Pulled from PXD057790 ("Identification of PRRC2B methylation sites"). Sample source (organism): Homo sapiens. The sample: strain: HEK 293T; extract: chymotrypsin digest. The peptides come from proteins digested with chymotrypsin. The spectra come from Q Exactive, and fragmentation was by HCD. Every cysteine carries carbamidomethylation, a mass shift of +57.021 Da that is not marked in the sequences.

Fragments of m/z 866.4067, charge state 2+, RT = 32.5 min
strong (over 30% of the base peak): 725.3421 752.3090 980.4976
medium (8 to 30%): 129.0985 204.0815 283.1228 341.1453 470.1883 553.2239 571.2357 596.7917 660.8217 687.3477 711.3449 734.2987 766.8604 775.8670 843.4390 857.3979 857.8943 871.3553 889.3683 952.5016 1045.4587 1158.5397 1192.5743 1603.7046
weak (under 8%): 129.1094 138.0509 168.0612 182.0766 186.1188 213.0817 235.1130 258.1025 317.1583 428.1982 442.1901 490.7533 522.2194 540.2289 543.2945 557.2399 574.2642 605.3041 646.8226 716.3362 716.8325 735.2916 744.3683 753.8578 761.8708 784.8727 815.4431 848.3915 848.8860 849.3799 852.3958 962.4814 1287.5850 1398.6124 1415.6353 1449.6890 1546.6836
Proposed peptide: KGMQELGVHPDQETY (prob. 0.99)
PTMs: none | Molecular formula: C74H114N20O26S | Precursor error: +3.2 ppm | Matched intensity: 80% | Bond coverage: 13 of 14 | Source protein: Leucine-rich PPR motif-containing protein, mitochondrial (LRPPRC, P42704) | Protein positions: 463-477 | Protein's organism: Homo sapiens | Residues whose order the peaks leave open: P10-D11
Matched peaks: 540.2289 [y4], 752.3090 [y6 +PD], 889.3683 [y7 +H], 1045.4587 [y9 +GV], 1158.5397 [y10 +L], 1287.5850 [y11 +E], 1415.6353 [y12 +Q], 1546.6836 [y13 +M], 1603.7046 [y14 +G], 574.2642 [b5], 687.3477 [b6 +L], 744.3683 [b7 +G], 843.4390 [b8 +V], 980.4976 [b9 +H], 490.7533 [b9 2+], 1192.5743 [b11 +PD], 596.7917 [b11 2+], 660.8217 [b12 2+ +Q], 1449.6890 [b13 +E], 725.3421 [b13 2+], 775.8670 [b14 2+ +T], 522.2194 [y4-H2O], 734.2987 [y6-H2O], 871.3553 [y7-H2O], 1398.6124 [y12-NH3], 428.1982 [b4-NH3], 557.2399 [b5-NH3], 962.4814 [b9-H2O], 716.3362 [b13-H2O 2+], 716.8325 [b13-NH3 2+], 766.8604 [b14-H2O 2+], 815.4431 [a8], 952.5016 [a9], 857.3979 [p-H2O 2+], 857.8943 [p-NH3 2+], 341.1453 [int(PDQ)], 470.1883 [int(PDQE)], 571.2357 [int(PDQET)]